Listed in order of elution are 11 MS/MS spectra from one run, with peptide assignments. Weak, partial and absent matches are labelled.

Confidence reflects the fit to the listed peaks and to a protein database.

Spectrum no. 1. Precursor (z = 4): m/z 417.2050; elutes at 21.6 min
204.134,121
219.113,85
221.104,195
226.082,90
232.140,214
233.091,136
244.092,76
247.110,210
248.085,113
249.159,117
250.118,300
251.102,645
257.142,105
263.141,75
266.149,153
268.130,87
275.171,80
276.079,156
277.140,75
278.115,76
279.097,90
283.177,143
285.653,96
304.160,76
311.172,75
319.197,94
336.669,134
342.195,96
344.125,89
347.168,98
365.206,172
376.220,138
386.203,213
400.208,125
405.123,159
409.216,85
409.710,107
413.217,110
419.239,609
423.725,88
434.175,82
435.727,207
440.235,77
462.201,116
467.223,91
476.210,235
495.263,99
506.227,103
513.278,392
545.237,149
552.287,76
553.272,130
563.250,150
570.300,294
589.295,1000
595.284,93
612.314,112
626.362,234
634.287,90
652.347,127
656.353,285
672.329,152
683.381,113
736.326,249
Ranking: no peptide assigned

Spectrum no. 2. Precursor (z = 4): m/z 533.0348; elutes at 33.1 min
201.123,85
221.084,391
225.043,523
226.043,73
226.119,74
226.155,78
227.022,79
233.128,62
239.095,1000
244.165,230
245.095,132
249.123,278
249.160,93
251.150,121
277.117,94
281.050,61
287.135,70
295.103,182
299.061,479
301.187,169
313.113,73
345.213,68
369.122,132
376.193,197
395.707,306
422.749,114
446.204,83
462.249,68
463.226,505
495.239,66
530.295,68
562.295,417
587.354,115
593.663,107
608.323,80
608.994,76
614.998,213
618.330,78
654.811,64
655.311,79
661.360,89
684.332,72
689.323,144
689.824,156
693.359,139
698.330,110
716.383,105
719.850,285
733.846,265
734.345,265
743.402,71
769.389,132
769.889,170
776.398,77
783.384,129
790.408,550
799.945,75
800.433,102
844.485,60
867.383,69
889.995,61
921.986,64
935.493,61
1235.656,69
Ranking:
1) TGQPM(ox)IHIYLDKETGK(cam)PK (confidence 30%)
2) TGQPM(ox)IHIYLDKE(cam)TGKPK (confidence 5%)
The site of the modification is ambiguous.
Fragment matches (top candidate): {"y2": 244.165, "y5": 587.354, "y6": 716.383, "y7": 844.485, "y7^2": 422.749, "y10": 1235.656, "y10^2": 618.330, "y12^2": 743.402, "y13^2": 799.945, "y15^2": 921.986, "y15^3": 614.998, "b3": 287.135, "y2-18": 226.155, "y15-64^2": 889.995}

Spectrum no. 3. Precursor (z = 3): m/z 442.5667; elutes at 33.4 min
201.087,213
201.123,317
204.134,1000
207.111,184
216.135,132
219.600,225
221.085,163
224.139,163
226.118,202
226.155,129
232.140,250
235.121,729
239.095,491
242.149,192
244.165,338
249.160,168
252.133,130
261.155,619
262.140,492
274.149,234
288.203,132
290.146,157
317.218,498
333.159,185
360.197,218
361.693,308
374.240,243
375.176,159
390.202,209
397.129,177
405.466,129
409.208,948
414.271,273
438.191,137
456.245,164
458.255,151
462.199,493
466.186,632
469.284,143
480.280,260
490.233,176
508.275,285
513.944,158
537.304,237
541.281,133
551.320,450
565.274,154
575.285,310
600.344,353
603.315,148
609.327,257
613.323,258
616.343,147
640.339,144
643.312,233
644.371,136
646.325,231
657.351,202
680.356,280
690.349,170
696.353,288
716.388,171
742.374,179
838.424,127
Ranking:
1) (cam)-M(ox)KEIAEAYLGK (confidence 40%)
2) M(ox)K(cam)EIAEAYLGK (confidence 30%)
The site of the modification is ambiguous.
Fragment matches (top candidate): {"y2": 204.134, "y3": 317.218, "y4": 480.280, "y5": 551.320, "y6": 680.356, "b2": 333.159, "b3": 462.199, "b4": 575.285, "b5": 646.325}

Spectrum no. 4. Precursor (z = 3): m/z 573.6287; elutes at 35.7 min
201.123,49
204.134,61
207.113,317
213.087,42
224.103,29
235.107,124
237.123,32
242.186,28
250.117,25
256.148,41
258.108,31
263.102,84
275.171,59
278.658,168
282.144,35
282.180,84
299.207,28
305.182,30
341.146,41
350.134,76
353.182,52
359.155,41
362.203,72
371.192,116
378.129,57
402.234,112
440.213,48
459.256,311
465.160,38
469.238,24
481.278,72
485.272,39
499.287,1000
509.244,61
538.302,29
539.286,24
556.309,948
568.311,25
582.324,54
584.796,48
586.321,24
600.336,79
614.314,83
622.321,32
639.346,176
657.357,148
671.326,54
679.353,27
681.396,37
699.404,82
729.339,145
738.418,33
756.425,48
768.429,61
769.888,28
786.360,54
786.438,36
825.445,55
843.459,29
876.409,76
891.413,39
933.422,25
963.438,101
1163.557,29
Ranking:
1) (cam)-LKGEATVSFDDPPSAK (confidence 55%)
2) LKGE(cam)ATVSFDDPPSAK (confidence 15%)
3) LK(cam)GEATVSFDDPPSAK (confidence 5%)
The site of the modification is ambiguous.
Fragment matches (top candidate): {"y3": 305.182, "y4": 402.234, "y5": 499.287, "y6": 614.314, "y7": 729.339, "y8": 876.409, "y9": 963.438, "y11": 1163.557, "b2": 299.207, "b4": 485.272, "b5": 556.309, "b5^2": 278.658, "b6": 657.357, "b7": 756.425, "b8": 843.459, "y2-17": 201.123, "y5-18": 481.278, "b2-17": 282.180, "b5-18": 538.302, "b5-17": 539.286, "b6-18": 639.346, "b7-18": 738.418, "b8-18": 825.445, "int(SF-28)": 207.113, "int(DP)": 213.087, "int(SF)": 235.107, "int(GEA)": 258.108, "int(FD)": 263.102, "int(PPS)": 282.144, "int(SFD)": 350.134, "int(PPSA)": 353.182, "int(GEAT)": 359.155, "int(FDD)": 378.129, "int(SFDD)": 465.160}

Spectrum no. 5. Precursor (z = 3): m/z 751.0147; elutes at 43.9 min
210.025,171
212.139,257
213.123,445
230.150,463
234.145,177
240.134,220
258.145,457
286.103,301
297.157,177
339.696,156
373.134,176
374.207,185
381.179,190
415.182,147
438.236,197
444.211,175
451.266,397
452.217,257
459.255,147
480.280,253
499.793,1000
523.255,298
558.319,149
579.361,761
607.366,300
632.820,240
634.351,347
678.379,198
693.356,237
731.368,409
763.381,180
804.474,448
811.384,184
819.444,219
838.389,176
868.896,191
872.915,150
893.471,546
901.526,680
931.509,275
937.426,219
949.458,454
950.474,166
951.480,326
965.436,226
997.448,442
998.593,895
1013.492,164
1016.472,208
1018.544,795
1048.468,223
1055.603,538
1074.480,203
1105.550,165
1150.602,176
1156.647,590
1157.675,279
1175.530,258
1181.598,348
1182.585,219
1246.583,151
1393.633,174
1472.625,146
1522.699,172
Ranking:
1) (cam)-VTGEADVEFATHEDAVAAM(ox)SK (confidence 70%)
Fragment matches: {"y2": 234.145, "y3": 381.179, "y4": 452.217, "y5": 523.255, "y7": 693.356, "y9": 937.426, "y10": 1074.480, "y11": 1175.530, "y12": 1246.583, "y13": 1393.633, "y14": 1522.699, "y15^2": 811.384, "y16^2": 868.896, "y19^2": 997.448, "b2": 258.145, "b4": 444.211, "y5-64": 459.255, "b2-18": 240.134, "b3-18": 297.157, "a2": 230.150, "int(GEAD)": 373.134, "int(EADV)": 415.182}

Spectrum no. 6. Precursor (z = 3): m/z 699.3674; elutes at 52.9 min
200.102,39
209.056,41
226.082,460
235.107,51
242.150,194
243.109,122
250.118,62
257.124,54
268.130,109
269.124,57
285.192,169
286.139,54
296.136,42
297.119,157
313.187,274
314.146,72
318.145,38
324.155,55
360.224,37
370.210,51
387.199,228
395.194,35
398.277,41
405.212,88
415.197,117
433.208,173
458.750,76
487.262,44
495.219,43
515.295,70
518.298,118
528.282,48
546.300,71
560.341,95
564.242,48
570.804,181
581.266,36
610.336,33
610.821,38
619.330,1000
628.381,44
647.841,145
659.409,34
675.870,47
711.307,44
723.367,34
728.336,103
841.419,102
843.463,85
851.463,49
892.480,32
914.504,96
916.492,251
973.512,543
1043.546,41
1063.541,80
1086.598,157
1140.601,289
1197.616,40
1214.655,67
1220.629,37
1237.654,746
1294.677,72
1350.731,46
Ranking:
1) (cam)-QGAPTSFLPPEASQLKPDR (confidence 55%)
Fragment matches: {"y3": 387.199, "y4": 515.295, "y5": 628.381, "y7": 843.463, "y8": 914.504, "y9": 1043.546, "y10": 1140.601, "y10^2": 570.804, "y11": 1237.654, "y11^2": 619.330, "y12": 1350.731, "y12^2": 675.870, "b2": 243.109, "b3": 314.146, "y6-17^2": 370.210, "y11-17": 1220.629, "y11-17^2": 610.821, "b2-17": 226.082, "b3-18": 296.136, "b3-17": 297.119, "b5-17": 495.219, "b6-18": 581.266, "b7-18": 728.336, "b8-18": 841.419, "int(SF)": 235.107, "int(QL)": 242.150, "int(PTS-18)": 268.130, "int(PTS)": 286.139, "int(PPE)": 324.155, "int(PPEA)": 395.194, "int(PTSF)": 433.208}

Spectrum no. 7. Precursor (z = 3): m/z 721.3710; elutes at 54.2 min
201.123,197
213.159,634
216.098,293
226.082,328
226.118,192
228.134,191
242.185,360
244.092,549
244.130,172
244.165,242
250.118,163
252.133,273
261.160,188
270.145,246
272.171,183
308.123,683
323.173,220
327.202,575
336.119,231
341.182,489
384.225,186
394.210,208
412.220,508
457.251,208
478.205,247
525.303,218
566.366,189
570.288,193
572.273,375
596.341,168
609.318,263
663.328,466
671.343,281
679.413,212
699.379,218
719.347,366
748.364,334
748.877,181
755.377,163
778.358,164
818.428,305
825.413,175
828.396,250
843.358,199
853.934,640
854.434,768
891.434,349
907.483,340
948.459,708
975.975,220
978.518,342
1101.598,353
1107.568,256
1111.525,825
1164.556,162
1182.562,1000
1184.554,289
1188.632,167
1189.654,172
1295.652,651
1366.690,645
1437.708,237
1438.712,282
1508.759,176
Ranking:
1) VINEPTAAALAYGLDK(cam)SEDK (confidence 45%)
2) VINEPTAAALAYGLDKSE(cam)DK (confidence 20%)
3) VINEPTAAALAYGLDKSED(cam)K (confidence 5%)
The site of the modification is ambiguous.
Fragment matches (top candidate): {"y5": 663.328, "y6": 778.358, "y7": 891.434, "y8": 948.459, "y9": 1111.525, "y10": 1182.562, "y11": 1295.652, "y12": 1366.690, "y13": 1437.708, "y14": 1508.759, "y16^2": 853.934, "b2": 213.159, "b3": 327.202, "y2-18": 244.130, "y10-18": 1164.556, "int(PTA-18)": 252.133, "int(PTA)": 270.145, "int(PTAA)": 341.182, "int(PTAAA)": 412.220, "int(PTAAAL)": 525.303, "y16^2 iso1": 854.434, "y13 iso1": 1438.712}

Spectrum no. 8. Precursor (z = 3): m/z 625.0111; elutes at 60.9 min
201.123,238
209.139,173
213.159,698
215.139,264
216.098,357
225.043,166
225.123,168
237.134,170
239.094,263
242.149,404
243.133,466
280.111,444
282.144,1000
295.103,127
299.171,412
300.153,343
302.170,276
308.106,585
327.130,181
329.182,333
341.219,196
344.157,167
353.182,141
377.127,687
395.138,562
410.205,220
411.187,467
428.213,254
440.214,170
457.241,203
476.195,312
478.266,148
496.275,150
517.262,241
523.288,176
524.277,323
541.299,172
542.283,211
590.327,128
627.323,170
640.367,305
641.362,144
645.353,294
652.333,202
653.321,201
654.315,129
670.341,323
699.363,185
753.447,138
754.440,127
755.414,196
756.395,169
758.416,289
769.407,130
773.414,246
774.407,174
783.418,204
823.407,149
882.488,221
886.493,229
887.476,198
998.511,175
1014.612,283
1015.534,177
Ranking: unknown

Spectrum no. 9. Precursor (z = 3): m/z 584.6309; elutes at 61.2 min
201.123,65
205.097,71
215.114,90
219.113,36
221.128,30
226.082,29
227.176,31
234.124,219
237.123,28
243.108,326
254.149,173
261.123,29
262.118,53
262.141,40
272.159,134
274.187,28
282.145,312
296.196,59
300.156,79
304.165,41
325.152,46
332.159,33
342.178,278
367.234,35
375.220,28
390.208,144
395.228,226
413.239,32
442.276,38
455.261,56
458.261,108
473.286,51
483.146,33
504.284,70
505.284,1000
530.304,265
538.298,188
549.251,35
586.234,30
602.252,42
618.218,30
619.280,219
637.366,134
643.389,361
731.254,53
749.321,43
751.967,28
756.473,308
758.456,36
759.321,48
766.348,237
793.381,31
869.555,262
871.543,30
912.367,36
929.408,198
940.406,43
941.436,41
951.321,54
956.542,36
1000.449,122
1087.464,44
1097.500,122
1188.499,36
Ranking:
1) (cam)-NAVITVPAYFNDSQR (confidence 70%)
Fragment matches: {"y3": 390.208, "y5": 619.280, "y6": 766.348, "y7": 929.408, "y8": 1000.449, "y9": 1097.500, "y9^2": 549.251, "b2": 243.108, "b3": 342.178, "b4": 455.261, "y5-17": 602.252, "y6-17": 749.321, "b2-17": 226.082, "b3-17": 325.152, "b5-18": 538.298, "b6-18": 637.366, "a2": 215.114, "int(PAY)": 332.159}

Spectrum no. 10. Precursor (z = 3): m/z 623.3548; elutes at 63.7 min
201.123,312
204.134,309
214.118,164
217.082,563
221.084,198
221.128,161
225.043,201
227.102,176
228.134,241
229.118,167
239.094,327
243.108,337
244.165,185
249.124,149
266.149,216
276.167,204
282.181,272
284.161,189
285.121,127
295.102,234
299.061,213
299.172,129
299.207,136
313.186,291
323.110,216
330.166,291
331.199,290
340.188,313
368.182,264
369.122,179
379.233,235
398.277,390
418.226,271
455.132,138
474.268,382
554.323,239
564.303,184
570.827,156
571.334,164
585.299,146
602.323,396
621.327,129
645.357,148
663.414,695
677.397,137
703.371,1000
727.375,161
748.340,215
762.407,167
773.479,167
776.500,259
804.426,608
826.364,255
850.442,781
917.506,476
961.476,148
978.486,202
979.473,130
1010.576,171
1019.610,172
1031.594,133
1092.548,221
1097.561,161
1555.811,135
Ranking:
1) (cam)-LKVPPAINQFTQALDR (confidence 70%)
Fragment matches: {"y4": 474.268, "y5": 602.323, "y6": 703.371, "y7": 850.442, "y8": 978.486, "y9": 1092.548, "b2": 299.207, "b3": 398.277, "b6": 663.414, "b7": 776.500, "y5-17": 585.299, "y8-17": 961.476, "y13-17^2": 727.375, "b2-17": 282.181, "int(PPA)": 266.149, "int(AIN)": 299.172, "int(QAL)": 313.186, "int(PPAI)": 379.233}

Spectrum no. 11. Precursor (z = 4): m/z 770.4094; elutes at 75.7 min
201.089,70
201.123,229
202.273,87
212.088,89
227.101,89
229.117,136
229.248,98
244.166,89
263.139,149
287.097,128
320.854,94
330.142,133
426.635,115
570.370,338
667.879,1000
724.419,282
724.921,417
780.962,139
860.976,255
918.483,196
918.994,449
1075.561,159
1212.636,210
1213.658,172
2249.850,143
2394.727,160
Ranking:
1) DGNASGTTLLEALDC(cam)ILPPTRPTDK(cam)PLR (confidence 35%)
Fragment matches: {"y4": 570.370, "y11^2": 667.879, "y12^2": 724.419, "y13^2": 780.962, "y14^2": 860.976, "y15^2": 918.483, "b3": 287.097, "int(LD-28)": 201.123, "int(LD)": 229.117, "int(GNAS)": 330.142, "y12^2 iso1": 724.921}

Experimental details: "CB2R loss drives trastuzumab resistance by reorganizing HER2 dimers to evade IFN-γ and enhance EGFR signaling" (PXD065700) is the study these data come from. Organism(s): Homo sapiens. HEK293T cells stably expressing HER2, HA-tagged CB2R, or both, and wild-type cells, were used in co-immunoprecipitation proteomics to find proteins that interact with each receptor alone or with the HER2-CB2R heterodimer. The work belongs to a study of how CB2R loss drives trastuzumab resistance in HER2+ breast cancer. Sample conditions: strain: HEK293T; material: cells; genotype: wild type. Peptides were produced with trypsin as the protease. Fragmentation by HCD; spectra measured on Q Exactive.